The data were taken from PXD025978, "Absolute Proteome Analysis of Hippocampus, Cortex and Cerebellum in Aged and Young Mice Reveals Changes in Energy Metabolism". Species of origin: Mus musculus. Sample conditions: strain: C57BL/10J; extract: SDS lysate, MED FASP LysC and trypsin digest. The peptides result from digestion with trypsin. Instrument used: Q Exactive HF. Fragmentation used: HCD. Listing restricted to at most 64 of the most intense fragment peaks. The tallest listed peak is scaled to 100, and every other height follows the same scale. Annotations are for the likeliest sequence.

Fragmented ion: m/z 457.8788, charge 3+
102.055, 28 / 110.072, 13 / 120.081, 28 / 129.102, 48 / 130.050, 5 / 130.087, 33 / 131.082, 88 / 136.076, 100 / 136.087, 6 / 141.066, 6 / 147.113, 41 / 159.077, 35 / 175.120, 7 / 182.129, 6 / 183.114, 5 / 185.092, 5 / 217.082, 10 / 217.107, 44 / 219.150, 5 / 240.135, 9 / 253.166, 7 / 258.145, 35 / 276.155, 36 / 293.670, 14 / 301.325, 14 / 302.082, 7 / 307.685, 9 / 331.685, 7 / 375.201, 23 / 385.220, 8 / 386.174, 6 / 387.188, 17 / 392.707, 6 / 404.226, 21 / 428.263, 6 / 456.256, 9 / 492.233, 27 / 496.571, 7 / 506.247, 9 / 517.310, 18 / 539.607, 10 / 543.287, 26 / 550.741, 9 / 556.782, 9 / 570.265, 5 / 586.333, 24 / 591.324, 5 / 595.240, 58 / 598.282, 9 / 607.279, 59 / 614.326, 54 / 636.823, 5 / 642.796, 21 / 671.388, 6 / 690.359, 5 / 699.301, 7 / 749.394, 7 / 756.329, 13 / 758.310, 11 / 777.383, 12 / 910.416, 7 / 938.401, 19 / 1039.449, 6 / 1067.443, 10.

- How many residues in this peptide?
  Peptide length = 12 residues.

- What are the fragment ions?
  147.11 y1+, 276.16 y2+, 492.23 y4+, 595.24 y5+, 758.31 y6+, 550.74 y9++, 607.28 y10++, 642.80 y11++, 159.08 b2+, 428.26 b4+, 543.29 b5+, 614.33 b6+, 777.38 b7+, 129.10 y1-H2O+, 130.09 y1-NH3+, 258.15 y2-H2O+, 387.19 y3-H2O+, 598.28 y10-H2O++, 141.07 b2-H2O+, 131.08 a2+, 586.33 a6+, 749.39 a7+, 217.08 internal SE, 385.22 internal LRD, 456.26 internal ALRD, 102.06 imm(E), 136.08 imm(Y)

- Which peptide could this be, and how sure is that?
  SALRDAYCSEEK
How sure: very strong
Other possibilities: none close

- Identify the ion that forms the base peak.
  m/z 136.076 is labelled imm(Y), which refers to the immonium ion of tyrosine.